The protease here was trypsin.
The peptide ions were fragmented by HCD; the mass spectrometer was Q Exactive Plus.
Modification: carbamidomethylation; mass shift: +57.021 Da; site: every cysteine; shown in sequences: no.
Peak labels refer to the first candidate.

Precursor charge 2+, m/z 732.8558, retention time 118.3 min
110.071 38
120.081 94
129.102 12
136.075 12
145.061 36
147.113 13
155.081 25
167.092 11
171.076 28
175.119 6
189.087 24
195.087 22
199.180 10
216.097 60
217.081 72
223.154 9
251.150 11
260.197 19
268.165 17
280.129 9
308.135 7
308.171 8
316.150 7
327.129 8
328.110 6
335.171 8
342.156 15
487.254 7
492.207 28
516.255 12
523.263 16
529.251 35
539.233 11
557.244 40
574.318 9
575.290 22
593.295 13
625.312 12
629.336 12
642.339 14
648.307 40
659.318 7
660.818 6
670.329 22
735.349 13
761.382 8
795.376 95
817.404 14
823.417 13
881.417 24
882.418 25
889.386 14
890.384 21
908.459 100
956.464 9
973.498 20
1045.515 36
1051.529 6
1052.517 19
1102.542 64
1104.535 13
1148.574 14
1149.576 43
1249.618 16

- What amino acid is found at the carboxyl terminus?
  Phenylalanine (F).

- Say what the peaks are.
  280.129 y2, 492.207 y4, 648.307 y5, 795.376 y6, 908.459 y7, 1045.515 y8, 523.263 y8^2, 1102.542 y9, 1249.618 y10, 625.312 y10^2, 660.818 y11^2, 145.061 b2, 216.097 b3, 557.244 b6, 670.329 b7, 817.404 b8, 973.498 b9, 487.254 b9^2, 593.295 b11^2, 539.233 b6-H2O, 956.464 b9-NH3, 529.251 a6, 642.339 a7, 167.092 int(GH-CO), 195.087 int(GH), 223.154 int(HL-CO), 251.150 int(HL), 308.171 int(GHL), 327.129 int(PDN), 342.156 int(FGH), 516.255 int(FRPD), 110.071 imm H, 120.081 imm F

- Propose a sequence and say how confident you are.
  - SGAFGHLFRPDNF [99%]

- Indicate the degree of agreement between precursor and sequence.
  The calculated m/z equals 732.8546; accordingly, the error equals +1.7 ppm.